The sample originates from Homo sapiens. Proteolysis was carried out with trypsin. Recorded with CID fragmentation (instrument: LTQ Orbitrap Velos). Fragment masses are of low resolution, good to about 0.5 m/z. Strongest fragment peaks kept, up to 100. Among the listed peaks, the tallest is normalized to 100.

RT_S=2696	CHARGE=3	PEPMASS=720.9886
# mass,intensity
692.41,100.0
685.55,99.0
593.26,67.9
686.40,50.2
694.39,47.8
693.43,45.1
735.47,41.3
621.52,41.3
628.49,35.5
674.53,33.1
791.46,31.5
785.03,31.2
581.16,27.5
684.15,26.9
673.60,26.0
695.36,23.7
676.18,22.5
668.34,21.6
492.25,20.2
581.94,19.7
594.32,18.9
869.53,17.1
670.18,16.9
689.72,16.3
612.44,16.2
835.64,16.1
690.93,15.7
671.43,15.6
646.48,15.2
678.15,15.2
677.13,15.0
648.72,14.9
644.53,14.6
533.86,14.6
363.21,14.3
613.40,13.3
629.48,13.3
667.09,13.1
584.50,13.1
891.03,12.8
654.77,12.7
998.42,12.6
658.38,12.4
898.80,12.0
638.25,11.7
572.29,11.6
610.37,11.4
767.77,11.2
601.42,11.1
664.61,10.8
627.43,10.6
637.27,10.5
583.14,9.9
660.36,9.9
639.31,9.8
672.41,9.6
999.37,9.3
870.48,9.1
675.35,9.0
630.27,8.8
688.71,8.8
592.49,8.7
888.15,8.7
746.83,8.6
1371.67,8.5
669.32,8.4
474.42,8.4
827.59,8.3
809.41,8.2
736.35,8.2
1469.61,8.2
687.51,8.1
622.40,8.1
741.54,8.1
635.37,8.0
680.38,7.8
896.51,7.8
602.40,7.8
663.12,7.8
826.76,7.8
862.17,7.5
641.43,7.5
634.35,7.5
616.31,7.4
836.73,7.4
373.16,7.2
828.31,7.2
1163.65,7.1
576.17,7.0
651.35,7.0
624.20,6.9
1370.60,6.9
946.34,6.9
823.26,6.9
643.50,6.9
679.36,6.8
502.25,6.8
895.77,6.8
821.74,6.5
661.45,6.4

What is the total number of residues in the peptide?
Residue count: 17.

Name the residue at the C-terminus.
That is lysine (K).

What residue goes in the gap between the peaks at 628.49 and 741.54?
Here the gap is 113.05, a match for leucine or isoleucine (L/I) with its residue mass of 113.08.

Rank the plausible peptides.
ELQQELQEY[Phospho]EVVTESEK (near certain, 99%)

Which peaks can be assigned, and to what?
y6: 692.41
b10++: 685.55
y5: 593.26
y6 13C: 693.43
b11++: 735.47
b9++: 621.52
b5: 628.49
y7: 791.46
b12++: 785.03
y4: 492.25
y5 13C: 594.32
b7: 869.53
b9-H2O++: 612.44
b13++: 835.64
y3: 363.21
b5 13C: 629.48
b14-H2O++: 891.03
b5-H2O: 610.37
b7 13C: 870.48
b11: 1469.61
b6: 741.54
y9: 1163.65
b10: 1370.60

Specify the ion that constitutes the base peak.
m/z 692.41 is assigned as y6, that is, the last 6 residues (VTESEK), charge 1+.

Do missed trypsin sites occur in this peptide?
There are none.

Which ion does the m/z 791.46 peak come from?
m/z 791.46 is labelled y7, which refers to the last 7 residues (VVTESEK), charge 1+.